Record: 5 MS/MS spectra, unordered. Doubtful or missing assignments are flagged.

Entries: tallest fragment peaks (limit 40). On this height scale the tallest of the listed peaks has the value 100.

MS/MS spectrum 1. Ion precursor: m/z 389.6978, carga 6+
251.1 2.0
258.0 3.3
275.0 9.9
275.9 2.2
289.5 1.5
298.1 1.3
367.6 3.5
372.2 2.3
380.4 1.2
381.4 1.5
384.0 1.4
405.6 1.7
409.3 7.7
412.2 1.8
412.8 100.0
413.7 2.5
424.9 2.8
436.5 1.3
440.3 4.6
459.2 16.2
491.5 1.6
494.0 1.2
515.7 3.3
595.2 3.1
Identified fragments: 275.0: b2 | 372.2: b3 | 595.2: y5
Leading candidate: HHPEHFSGRPREDRVPHSR (prob. 0.90)
Mass error: -0.1 ppm; Organism: Homo sapiens; Measured neutral mass: 2332.143 Da

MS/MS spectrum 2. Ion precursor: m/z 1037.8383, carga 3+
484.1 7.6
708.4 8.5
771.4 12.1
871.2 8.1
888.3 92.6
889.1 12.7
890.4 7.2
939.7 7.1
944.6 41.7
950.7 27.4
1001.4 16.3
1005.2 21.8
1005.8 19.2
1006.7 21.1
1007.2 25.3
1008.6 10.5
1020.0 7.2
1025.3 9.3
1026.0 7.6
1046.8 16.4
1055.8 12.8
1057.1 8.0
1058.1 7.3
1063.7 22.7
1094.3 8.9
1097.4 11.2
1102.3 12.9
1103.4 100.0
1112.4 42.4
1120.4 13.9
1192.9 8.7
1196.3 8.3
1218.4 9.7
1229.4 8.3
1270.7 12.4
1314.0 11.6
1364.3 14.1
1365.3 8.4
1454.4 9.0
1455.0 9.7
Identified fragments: 871.2: y9-17 | 888.3: y9 | 889.1: y9 13C | 939.7: b18-18^2+ | 944.6: b9 | 1001.4: y10 or b10 | 1005.2: b19^2+ | 1046.8: b20-18^2+ or y20-18^2+ | 1055.8: b20^2+ or y20^2+ | 1102.3: y11 | 1103.4: b21-18^2+ | 1112.4: b21^2+ | 1196.3: b23^2+ | 1229.4: b12 | 1455.0: b28^2+
Leading candidate: NFPPSQDASGDLYTTSSQLTLPATQCLAGK (prob. 0.60) / other (prob. 0.40)
Measured neutral mass: 3110.493 Da

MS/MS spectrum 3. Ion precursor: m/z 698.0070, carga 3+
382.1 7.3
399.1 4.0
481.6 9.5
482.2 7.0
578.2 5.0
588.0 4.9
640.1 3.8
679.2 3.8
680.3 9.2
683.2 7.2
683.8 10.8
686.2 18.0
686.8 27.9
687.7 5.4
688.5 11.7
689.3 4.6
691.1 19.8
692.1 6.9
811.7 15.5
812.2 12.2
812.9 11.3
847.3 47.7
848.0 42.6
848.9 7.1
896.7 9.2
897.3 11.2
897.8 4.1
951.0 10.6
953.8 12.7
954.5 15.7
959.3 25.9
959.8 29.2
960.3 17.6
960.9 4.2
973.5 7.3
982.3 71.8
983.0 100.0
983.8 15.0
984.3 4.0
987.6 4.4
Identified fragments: 399.1: b4 | 578.2: y5 | 691.1: y6 | 692.1: y6 13C | 811.7: y14^2+ | 847.3: y15^2+ | 897.3: y16^2+ | 953.8: y17^2+ | 959.8: b18^2+ | 982.3: y18^2+
Leading candidate: KGNVATEISTERDLGQCDR (prob. 0.99)
Mass error: -1.1 ppm; Organism: Homo sapiens; Measured neutral mass: 2090.999 Da

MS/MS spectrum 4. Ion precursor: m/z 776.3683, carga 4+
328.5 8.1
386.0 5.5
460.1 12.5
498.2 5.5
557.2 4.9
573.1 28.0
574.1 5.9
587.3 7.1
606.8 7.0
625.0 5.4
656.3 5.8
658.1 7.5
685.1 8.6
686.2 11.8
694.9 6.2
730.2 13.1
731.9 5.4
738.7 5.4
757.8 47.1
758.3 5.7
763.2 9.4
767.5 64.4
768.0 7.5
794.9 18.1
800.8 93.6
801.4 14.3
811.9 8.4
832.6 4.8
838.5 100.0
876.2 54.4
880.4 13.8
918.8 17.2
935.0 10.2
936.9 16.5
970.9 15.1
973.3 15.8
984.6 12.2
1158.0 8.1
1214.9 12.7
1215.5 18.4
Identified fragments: 386.0: y6^2+ | 460.1: b4-17 | 498.2: y3 | 573.1: b5-17 | 574.1: b5-17 13C | 587.3: y15^3+ | 625.0: y16^3+ | 656.3: y5 | 658.1: y17^3+ | 731.9: b13-18^2+ | 738.7: y19^3+ | 757.8: y20^3+ | 800.8: y21^3+ | 811.9: y14^2+ | 832.6: b7 | 838.5: y22^3+ | 876.2: y23^3+ | 880.4: y15^2+ | 918.8: y24^3+ | 935.0: b17-18^2+ | 936.9: y16^2+ | 973.3: y25^3+ | 984.6: b18-18^2+ | 1158.0: b21-18^2+ or b21-17^2+ | 1215.5: b22-17^2+ or b22-18^2+
Leading candidate: QGYQLIEGNQVLHSFTAVCQDDGTWHR (prob. 0.99)
Mass error: +0.9 ppm; Organism: Homo sapiens; Measured neutral mass: 3101.444 Da

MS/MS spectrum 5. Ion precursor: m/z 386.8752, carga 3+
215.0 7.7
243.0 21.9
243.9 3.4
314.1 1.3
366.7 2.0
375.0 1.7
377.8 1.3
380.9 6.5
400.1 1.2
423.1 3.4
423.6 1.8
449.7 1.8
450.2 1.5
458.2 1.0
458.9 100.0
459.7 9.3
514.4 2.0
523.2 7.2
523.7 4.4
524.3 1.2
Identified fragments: no ion series assigned
Leading candidate: SREAFHAGKR (prob. 0.60) / other (prob. 0.40)
Measured neutral mass: 1157.604 Da

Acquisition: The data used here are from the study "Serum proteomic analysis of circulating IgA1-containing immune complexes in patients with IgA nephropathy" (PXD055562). The sample derives from Homo sapiens. Proteolysis was carried out with trypsin. These spectra were measured on LTQ Orbitrap Velos. Fragment m/z values are accurate only to about 0.5.